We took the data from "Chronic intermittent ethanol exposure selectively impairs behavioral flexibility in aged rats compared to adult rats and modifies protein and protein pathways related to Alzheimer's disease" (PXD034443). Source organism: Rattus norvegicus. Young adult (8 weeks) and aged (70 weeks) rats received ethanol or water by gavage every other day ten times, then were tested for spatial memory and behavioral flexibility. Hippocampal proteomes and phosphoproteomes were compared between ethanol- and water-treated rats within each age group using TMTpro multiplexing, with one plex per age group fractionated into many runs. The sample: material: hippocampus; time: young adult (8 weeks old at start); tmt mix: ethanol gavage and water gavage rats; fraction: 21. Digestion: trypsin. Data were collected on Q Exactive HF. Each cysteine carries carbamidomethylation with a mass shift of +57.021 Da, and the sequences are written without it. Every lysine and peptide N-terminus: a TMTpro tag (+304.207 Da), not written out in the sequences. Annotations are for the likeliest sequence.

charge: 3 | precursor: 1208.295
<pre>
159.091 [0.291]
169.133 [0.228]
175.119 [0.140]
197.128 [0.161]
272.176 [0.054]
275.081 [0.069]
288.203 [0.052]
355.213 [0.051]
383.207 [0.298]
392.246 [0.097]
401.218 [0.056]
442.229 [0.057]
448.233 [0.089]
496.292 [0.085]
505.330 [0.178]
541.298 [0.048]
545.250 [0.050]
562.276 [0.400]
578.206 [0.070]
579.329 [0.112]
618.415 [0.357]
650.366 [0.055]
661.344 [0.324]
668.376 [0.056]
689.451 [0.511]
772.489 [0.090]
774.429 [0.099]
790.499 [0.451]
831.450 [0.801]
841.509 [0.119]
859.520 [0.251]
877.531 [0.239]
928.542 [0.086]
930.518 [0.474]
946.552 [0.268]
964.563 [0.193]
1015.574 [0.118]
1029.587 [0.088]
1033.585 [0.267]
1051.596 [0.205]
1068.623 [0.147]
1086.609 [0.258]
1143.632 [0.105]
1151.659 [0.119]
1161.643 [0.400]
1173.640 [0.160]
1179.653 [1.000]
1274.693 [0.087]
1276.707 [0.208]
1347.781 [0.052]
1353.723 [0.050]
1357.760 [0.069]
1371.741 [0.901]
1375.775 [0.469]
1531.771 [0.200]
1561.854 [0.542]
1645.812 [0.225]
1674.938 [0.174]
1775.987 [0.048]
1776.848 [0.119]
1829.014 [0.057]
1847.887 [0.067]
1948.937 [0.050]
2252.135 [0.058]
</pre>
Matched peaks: 159.091 (Imm-W); 169.133 (PV-CO internal); 175.119 (y1); 197.128 (PV internal); 275.081 (NC internal); 288.203 (y2); 383.207 (PVW internal); 392.246 (b1); 401.218 (WLT internal); 442.229 (PTSGV internal); 448.233 (y3); 496.292 (PVWL internal); 505.330 (b2); 541.298 (PTSGVV internal); 545.250 (y4-NH3); 562.276 (y4); 618.415 (b3); 661.344 (y5); 668.376 (PVWLTA internal); 689.451 (b4); 772.489 (b5-H2O); 774.429 (y6); 790.499 (b5); 831.450 (y7); 859.520 (b6-H2O); 877.531 (b6); 930.518 (y8); 946.552 (b7-H2O); 964.563 (b7); 1029.587 (y9); 1033.585 (b8-H2O); 1051.596 (b8); 1086.609 (y10); 1151.659 (a9); 1161.643 (b9-H2O); 1173.640 (y11); 1179.653 (b9); 1274.693 (y12); 1276.707 (b10); 1347.781 (a11); 1353.723 (y13-H2O); 1357.760 (b11-H2O); 1371.741 (y13); 1375.775 (b11); 1531.771 (y14); 1561.854 (b12); 1645.812 (y15); 1674.938 (b13); 1775.987 (b14); 1776.848 (y16); 1829.014 (b15-H2O); 1847.887 (y17); 1948.937 (y18); 2252.135 (b18)
Candidates:
1) SILATSSSQPVWLTAMNCPTSGVVGLVNCLR (confidence 99%)
PTMs: only the fixed ones | Elemental formula: C150[13C]7H261N41[15N]2O48S3 | Backbone bonds with an ion: 30 of 30 | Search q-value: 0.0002 | Protein: Fatty acid synthase (Fasn, P12785) | Residues: 1424-1454 | Protein's organism: Rattus norvegicus | Precursor neutral mass: 3621.863 Da